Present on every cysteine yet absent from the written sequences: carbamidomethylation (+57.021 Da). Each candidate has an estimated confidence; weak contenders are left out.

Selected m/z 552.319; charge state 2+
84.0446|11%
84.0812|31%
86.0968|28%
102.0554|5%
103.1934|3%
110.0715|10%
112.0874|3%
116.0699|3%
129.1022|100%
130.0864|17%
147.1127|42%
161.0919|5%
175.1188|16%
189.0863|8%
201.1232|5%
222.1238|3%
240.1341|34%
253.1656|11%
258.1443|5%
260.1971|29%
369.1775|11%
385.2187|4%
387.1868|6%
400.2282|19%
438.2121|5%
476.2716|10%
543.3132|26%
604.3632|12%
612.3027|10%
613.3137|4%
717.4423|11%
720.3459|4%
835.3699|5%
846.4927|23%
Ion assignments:
m/z 147.1127: y1 +K
m/z 260.1971: y2 +L
m/z 476.2716: y4 +SE
m/z 604.3632: y5 +K
m/z 846.4927: y7 +EI
m/z 258.1443: b2 +EK
m/z 387.1868: b3 +E
m/z 129.1022: y1-H2O
m/z 130.0864: y1-NH3
m/z 240.1341: b2-H2O
m/z 369.1775: b3-H2O
m/z 102.0554: a1
m/z 543.3132: precursor-H2O²⁺
m/z 84.0446: E-H2O immonium
m/z 84.0812: K-NH3 immonium
m/z 86.0968: L/I immonium
Best match: EKEIKSELK 0.99
Modifications: none
Formula: C48H86N12O17
Explained intensity: 75%
Protein match: DNA-dependent protein kinase catalytic subunit (PRKDC, P78527)
Location: 2754-2762
Species: Homo sapiens
Measured neutral mass: 1102.623 Da
Residues whose order the peaks leave open: E1-K2, S6-E7

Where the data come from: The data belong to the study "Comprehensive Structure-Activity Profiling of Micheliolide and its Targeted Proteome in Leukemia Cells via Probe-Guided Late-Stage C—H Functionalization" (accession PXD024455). The material is from Homo sapiens. The sample: strain: M9-ENL1; material: cell lysate; extract: neutravidin pull-down with biotinylated micheliolide probe. The digest was prepared with trypsin. Note that the data were acquired on Q Exactive Plus with HCD fragmentation.